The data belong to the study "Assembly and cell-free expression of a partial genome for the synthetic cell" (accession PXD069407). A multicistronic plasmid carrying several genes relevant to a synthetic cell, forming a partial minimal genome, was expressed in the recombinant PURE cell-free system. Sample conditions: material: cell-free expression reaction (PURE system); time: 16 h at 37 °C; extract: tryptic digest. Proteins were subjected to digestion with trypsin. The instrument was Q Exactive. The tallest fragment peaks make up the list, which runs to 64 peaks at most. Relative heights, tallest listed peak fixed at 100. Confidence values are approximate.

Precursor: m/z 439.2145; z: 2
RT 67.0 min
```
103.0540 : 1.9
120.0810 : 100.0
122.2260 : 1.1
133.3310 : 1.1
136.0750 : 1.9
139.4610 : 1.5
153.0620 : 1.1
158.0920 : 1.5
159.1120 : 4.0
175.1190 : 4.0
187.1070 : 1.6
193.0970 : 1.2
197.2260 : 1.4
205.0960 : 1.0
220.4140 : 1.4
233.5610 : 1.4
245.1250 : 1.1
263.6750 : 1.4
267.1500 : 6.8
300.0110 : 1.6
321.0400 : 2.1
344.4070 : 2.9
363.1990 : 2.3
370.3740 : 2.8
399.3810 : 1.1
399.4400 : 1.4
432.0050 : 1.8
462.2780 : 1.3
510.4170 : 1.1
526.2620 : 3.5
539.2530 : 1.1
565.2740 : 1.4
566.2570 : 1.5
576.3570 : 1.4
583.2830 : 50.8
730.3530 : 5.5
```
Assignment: FFGYTSR, probability 99%
Mods: none
Calculated mass: 876.4130 Da
Mass error: +1.6 ppm
Intensity explained: 83%
Backbone bonds with an ion: 5 of 6
Source protein: Peptidyl-tRNA hydrolase (pth, P0A7D3)
Residues whose order the peaks leave open: T5-S6
Marked peaks:
* 120.0810 = imm. F
* 583.2830 = y5
* 267.1500 = a2
* 730.3530 = y6
* 175.1190 = y1
* 526.2620 = y4
* 363.1990 = y3
* 136.0750 = imm. Y
* 158.0920 = y1-17
* 566.2570 = y5-17
* 565.2740 = y5-18
* 245.1250 = y2-17
* 205.0960 = int FG